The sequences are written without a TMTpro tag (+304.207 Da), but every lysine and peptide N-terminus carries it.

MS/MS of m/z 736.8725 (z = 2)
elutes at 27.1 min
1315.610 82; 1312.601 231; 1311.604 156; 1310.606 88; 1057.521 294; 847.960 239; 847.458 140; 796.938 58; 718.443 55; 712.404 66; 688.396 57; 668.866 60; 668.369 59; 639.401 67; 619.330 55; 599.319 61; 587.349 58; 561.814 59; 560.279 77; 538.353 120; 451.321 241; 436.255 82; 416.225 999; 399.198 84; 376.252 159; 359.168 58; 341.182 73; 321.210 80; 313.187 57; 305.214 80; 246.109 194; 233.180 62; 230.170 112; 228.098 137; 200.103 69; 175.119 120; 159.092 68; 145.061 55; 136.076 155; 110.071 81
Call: MYLETDPSGR - very likely
Calculated monoisotopic mass: 1471.7302 Da
Intensity explained: 38%
Backbone bonds with an ion: 5 of 9
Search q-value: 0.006
Protein: Scinderin (Scin, Q60604)
Protein positions: 676-685
Precursor neutral mass: 1471.730 Da
Residues the ladder does not order: E4-D6, P7-G9
What each peak is:
175.119,y1
416.225,y4
436.255,b1
599.319,b2
712.404,b3
1057.521,b6
399.198,y4-NH3
136.076,Imm-Y
305.214,cleaved tag

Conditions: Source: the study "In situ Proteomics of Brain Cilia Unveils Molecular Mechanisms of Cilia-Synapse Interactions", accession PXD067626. Biological source: Mus musculus. Experimental condition: extract: streptavidin-enriched biotinylated proteins; fraction: fraction 3. For digestion, trypsin was used. The peptide ions were fragmented by HCD.